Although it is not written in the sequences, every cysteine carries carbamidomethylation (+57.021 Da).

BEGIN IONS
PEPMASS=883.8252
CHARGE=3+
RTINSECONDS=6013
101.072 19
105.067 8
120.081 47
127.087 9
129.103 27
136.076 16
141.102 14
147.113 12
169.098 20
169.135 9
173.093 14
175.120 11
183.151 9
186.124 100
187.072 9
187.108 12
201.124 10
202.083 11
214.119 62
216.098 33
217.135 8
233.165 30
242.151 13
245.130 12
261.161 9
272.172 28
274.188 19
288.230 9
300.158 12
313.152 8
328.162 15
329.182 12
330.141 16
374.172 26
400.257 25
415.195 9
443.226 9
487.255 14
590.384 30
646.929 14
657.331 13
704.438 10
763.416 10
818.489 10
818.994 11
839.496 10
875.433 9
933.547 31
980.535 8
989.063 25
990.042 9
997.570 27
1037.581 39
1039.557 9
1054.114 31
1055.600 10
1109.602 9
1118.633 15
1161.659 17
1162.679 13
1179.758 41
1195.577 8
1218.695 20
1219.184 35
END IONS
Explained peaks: 147.113 = y1, 1179.758 = y10, 590.384 = y10++, 646.929 = y11++, 704.438 = y12++, 818.489 = y14++, 933.547 = y16++, 997.570 = y17++, 1054.114 = y18++, 1161.659 = y20++, 1218.695 = y21++, 214.119 = b2, 328.162 = b3, 415.195 = b4, 129.103 = y1-H2O, 989.063 = y17-NH3++, 186.124 = a2, 329.182 = internal-SQL, 330.141 = internal-NSQ, 443.226 = internal-NSQL, 101.072 = immonium Q, 818.994 = y14++ isotope
Leading candidate: NVNSQLQTEDIDIPLTQIRPVKK (prob. 0.99)
Modified residues: none
Elemental formula: C115H197N33O38
Precursor mass error: +1.5 ppm
Intensity explained: 46%
Bond coverage: 11 of 22
Species: Marchantia polymorpha
Neutral mass: 2648.454 Da
Termini: one end was not made by the enzyme

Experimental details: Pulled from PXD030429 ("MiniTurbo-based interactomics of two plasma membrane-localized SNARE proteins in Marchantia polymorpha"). Sample from Marchantia polymorpha. Streptavidin or Myc-Trap pulldown, on-bead trypsin digestion, stage-tip desalting; nanoLC C18 (EASY-nLC) coupled to Q Exactive (Plus), DDA Top10/Top15 HCD. Protease used: trypsin. Acquisition: HCD on Q Exactive.